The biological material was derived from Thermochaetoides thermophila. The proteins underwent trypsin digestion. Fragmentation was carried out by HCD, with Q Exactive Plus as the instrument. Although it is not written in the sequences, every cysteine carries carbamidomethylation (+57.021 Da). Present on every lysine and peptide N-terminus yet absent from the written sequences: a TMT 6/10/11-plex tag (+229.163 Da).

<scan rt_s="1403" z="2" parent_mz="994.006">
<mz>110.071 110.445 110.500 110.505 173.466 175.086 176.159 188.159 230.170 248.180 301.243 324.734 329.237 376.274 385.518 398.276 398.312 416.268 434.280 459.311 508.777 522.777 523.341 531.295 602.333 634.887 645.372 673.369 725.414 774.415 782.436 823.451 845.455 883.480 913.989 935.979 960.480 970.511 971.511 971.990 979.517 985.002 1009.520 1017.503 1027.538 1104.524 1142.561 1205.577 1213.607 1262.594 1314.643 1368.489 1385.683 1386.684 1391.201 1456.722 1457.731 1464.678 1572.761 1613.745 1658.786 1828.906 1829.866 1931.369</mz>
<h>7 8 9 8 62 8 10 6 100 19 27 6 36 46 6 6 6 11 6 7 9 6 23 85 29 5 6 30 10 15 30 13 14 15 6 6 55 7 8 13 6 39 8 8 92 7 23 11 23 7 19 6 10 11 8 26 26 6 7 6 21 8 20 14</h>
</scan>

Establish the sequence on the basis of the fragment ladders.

Neutral precursor mass: 1985.997 Da, from m/z 994.006 at charge 2+.

y-ion series, C-terminus onward, starting at 19.018 (water plus a proton):
y1 376.274: +357.256 = K(+229.16)
y2 523.341: +147.067 = F
y 725.414: +202.073 = a gap that may be A + M, or D + S (this step gives no order)
y 782.436: +57.022 = G
y 883.480: +101.044 = T
y 970.511: +87.031 = S
y 1027.538: +57.027 = G
y 1142.561: +115.023 = D
y 1213.607: +71.046 = A
y 1314.643: +101.036 = T
y 1385.683: +71.040 = A
y 1456.722: +71.039 = A
y 1658.786: +202.064 = a gap that may be A + M, or D + S (this step gives no order)
Step from the final y ion to the whole peptide (MH+): 328.22 = V with the terminal +229.16

b series from the N-terminal end, starting value H+ (1.007):
b1 329.237: +328.230 = V with the terminal +229.16
b2 416.268: +87.031 = S
b3 531.295: +115.027 = D
b4 602.333: +71.038 = A
b5 673.369: +71.036 = A
b6 774.415: +101.046 = T
b7 845.455: +71.040 = A
b8 960.480: +115.025 = D
b9 1017.503: +57.023 = G
b10 1104.524: +87.021 = S
b11 1205.577: +101.053 = T
b12 1262.594: +57.017 = G
b 1464.678: +202.084 = a gap that may be A + M, or T + T (this step gives no order)
Step from the last b ion to MH+ less water: 504.32 = a gap that may be F + K(+229.16) (this step gives no order)

So far the sequence reads VSDAATADGSTG[gap 202.084]FK, with masses in place of the unread parts.

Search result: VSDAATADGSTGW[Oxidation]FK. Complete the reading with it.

202.084 Da is W[Oxidation], whose residues add up to 202.074.
Its calculated mass is 1986.010 Da, and the precursor gives 1985.997.

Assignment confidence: high, 90%
Interpreted peaks: 230.170 intact tag, 301.243 a1, 329.237 b1, 376.274 y1, 416.268 b2, 523.341 y2, 531.295 b3, 602.333 b4, 645.372 a5, 673.369 b5, 725.414 y3, 774.415 b6, 782.436 y4, 845.455 b7, 883.480 y5, 960.480 b8, 970.511 y6, 971.511 y6 isotope, 985.002 precursor-H2O 2+, 1009.520 y7-H2O, 1017.503 b9, 1027.538 y7, 1104.524 b10, 1142.561 y8, 1205.577 b11, 1213.607 y9, 1262.594 b12, 1314.643 y10, 1385.683 y11, 1386.684 y11 isotope, 1456.722 y12, 1457.731 y12 isotope, 1464.678 b13, 1658.786 y14